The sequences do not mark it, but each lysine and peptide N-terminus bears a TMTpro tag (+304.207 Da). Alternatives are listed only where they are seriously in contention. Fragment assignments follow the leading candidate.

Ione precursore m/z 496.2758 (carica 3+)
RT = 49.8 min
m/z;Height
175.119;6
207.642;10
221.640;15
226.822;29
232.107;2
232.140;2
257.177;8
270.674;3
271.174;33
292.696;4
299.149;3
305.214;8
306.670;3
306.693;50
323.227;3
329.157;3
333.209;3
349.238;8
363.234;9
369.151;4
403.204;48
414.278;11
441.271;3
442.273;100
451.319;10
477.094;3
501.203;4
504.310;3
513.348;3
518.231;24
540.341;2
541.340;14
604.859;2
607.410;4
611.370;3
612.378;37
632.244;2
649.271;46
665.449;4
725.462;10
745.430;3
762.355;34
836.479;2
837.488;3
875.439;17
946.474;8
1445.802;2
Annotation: {"175.119": "y1", "232.140": "y2", "403.204": "y4", "518.231": "y5", "649.271": "y6", "762.355": "y7", "875.439": "y8", "946.474": "y9", "442.273": "b1", "221.640": "b1++", "541.340": "b2", "271.174": "b2++", "612.378": "b3", "306.693": "b3++", "725.462": "b4", "363.234": "b4++", "329.157": "y3-NH3", "501.203": "y5-NH3", "632.244": "y6-NH3", "414.278": "a1", "513.348": "a2", "305.214": "cleaved tag"}
Sequence: HVAIIMDGNGR (confident)
PTMs: only the fixed ones | Mass error: +0.6 ppm | Cleavages seen: 9 of 10 | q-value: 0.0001 | Observed mass: 1485.806 Da | Order not shown by the fragments: G8-N9

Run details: The sample was digested using trypsin. Instrument = Orbitrap Fusion Lumos.